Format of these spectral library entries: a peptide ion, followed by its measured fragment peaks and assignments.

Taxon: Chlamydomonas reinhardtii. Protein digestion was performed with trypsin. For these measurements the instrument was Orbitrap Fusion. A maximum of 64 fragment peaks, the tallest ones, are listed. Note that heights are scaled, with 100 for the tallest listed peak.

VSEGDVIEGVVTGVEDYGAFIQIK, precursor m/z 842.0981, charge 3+
1340.655, 21 / 1339.691, 26 "y12" / 1183.615, 28 "y10" / 1054.545, 57 "y9" / 985.475, 23 "b10"
967.479, 21 "b10-H2O" / 940.510, 18 / 939.537, 56 "y8" / 886.411, 27 "b9" / 776.470, 100 "y7"
719.440, 22 "y6" / 648.411, 21 "y5" / 587.260, 17 "b6" / 501.341, 17 "y4" / 407.663, 17
388.253, 23 "y3" / 370.244, 16 "y3-H2O" / 260.197, 26 "y2" / 230.600, 15 / 223.015, 15
Assignment confidence: 99%